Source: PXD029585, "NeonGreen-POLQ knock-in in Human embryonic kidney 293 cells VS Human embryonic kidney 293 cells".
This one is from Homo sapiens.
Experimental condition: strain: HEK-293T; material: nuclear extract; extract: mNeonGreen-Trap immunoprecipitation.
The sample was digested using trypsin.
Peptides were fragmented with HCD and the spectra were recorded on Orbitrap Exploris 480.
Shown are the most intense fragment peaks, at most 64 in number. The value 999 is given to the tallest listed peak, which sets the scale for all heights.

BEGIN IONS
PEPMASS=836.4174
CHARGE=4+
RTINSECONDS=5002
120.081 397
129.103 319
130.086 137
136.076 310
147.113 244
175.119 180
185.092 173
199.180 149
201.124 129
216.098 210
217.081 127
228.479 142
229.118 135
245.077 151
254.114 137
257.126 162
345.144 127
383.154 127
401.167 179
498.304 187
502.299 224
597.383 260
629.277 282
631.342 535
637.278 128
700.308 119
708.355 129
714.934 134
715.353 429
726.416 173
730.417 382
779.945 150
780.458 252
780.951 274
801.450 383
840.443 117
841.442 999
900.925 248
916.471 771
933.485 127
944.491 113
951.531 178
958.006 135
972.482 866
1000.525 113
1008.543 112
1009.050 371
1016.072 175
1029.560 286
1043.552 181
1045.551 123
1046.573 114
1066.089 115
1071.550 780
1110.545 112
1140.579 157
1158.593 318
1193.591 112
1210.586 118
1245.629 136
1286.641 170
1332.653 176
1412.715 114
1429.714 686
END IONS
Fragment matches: {"y(1)-H2O": 129.103, "y(1)-NH3": 130.086, "y(1)": 147.113, "int(PS)": 185.092, "int(EV-CO)": 201.124, "int(SQ)": 216.098, "int(SE)": 217.081, "int(EV)": 229.118, "int(ED)": 245.077, "int(AQG)": 257.126, "int(PSSE)": 401.167, "b(4)": 498.304, "y(4)": 502.299, "int(PSSELD)": 629.277, "y(5)": 631.342, "b(12)++": 708.355, "y(13)++": 715.353, "b(6)": 726.416, "y(6)": 730.417, "y(7)": 801.450, "b(7)": 841.442, "b(16)++": 900.925, "y(8)": 916.471, "a(8)": 944.491, "b(8)": 972.482, "y(9)": 1029.560, "a(9)": 1043.552, "b(9)": 1071.550, "b(10)-H2O": 1140.579, "b(10)": 1158.593, "y(11)": 1245.629, "b(11)": 1286.641, "y(12)": 1332.653, "y(13)": 1429.714}
Putative IDs:
1. REVLVEDMVSQEEAQGLPSSELDAVENQLK - almost certain
Modifications: none
Precursor mass error: +3.2 ppm
Backbone bonds with an ion: 19 of 29
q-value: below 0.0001
From protein: Zinc finger protein 24 (ZNF24, P17028)
Organism: Homo sapiens
Precursor neutral mass: 3341.640 Da
Stretches of unproven order: R1-L4, V5-E6, E13-G16, S20-E21, N27-L29